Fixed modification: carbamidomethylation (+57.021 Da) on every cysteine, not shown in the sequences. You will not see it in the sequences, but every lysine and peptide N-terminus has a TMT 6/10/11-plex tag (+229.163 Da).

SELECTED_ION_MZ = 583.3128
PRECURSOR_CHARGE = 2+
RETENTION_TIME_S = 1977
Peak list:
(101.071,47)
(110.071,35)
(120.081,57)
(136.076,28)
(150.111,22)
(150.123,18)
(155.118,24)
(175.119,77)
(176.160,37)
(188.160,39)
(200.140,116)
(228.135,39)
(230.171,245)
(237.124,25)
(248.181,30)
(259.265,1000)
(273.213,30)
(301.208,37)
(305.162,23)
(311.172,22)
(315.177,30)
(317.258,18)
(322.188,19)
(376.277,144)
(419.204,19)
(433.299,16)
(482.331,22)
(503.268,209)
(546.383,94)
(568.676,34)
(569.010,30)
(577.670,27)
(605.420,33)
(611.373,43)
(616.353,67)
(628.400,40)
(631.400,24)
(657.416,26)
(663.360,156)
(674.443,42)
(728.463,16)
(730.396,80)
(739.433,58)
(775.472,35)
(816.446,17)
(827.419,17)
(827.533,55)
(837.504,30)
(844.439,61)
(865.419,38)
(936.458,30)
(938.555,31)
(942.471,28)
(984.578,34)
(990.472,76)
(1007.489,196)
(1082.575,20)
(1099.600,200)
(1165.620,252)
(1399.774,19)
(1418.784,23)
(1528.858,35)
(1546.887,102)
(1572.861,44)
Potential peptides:
1) ASDINNFR - 99%
Modified residues: only the fixed ones
Elemental formula: C47[13C]4H81N14[15N]O16
Monoisotopic mass: 1164.6090 Da
Precursor error: +1.7 ppm
Bonds covered: 6 of 7
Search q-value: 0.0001
From protein: Uncharacterized protein YtoQ (ytoQ, O34305)
Fragment assignments: y1 +R (175.119) | y2 +F (322.188) | y5 +INN (663.360) | y7 +SD (865.419) | b1 +A (301.208) | b3 +SD (503.268) | b4 +I (616.353) | b5 +N (730.396) | b6 +N (844.439) | y2-NH3 (305.162) | y3-NH3 (419.204) | b6-NH3 (827.419) | a1 (273.213) | a6 (816.446) | parent (1165.620) | imm. F (120.081) | intact tag (230.171)

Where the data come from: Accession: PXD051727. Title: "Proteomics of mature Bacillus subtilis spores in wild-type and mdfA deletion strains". The specimen is from Bacillus subtilis PY79. Enzyme: trypsin. The data come from Orbitrap Fusion.